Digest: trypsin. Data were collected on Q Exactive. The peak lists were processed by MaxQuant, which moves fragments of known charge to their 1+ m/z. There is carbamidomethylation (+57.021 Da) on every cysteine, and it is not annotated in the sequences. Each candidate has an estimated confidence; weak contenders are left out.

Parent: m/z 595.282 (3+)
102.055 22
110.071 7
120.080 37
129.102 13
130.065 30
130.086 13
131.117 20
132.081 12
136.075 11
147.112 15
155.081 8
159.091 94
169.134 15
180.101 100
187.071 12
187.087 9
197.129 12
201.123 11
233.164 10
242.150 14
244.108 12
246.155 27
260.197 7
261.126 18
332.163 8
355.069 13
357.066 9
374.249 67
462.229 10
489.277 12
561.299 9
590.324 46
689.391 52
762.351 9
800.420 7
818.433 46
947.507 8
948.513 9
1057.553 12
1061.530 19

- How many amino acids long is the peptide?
  15 amino acid residues.

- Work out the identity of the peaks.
  147.112: y(1); 374.249: y(3); 489.277: y(4); 590.324: y(5); 689.391: y(6); 818.433: y(7); 1061.530: y(9); 129.102: y(1)-H2O; 130.086: y(1)-NH3; 800.420: y(7)-H2O; 187.071: internal AD; 201.123: internal VT; 244.108: internal GW; 102.055: Imm-E; 136.075: Imm-Y; 159.091: Imm-W

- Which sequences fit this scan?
  IMADEYGWEVTDARK, 0.99

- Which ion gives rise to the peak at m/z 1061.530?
  The ion observed at m/z 1061.530 is y(9). It represents the last 9 residues (GWEVTDARK), charge 1+.